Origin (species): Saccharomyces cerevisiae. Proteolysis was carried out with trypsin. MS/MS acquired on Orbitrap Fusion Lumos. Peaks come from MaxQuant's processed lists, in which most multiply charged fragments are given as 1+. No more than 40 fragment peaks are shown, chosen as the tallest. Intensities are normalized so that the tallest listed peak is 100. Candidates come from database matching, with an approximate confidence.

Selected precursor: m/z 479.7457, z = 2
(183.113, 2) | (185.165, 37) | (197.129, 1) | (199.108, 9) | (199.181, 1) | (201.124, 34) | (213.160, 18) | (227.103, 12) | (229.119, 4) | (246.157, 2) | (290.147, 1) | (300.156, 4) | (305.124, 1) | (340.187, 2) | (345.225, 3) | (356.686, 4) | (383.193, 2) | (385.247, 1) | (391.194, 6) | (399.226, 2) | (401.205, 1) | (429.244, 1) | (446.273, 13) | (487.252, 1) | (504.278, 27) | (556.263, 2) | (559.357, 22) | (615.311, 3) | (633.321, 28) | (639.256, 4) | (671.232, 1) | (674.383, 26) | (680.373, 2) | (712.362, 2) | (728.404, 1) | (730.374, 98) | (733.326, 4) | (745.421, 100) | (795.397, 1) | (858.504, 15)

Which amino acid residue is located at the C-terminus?
Arginine (R)

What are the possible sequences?
DLPELTDR
ID confidence: 0.99

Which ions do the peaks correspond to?
y2 at 290.15, y3 at 391.19, y4 at 504.28, y5 at 633.32, y6 at 730.37, b2 at 229.12, y4-NH3 at 487.25, y5-H2O at 615.31, y6-H2O at 712.36, y6-H2O(2+) at 356.69, a2 at 201.12, int. PE-CO at 199.11, int. PE at 227.10, int. LPE at 340.19, int. PELTD at 556.26

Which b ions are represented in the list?
b2.

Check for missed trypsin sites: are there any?
Missed sites: 0.

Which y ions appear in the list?
y2, y3, y4, y5 and y6.

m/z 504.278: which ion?
At m/z 504.278 the ion is y4, which denotes the last 4 residues (LTDR), charge 1+.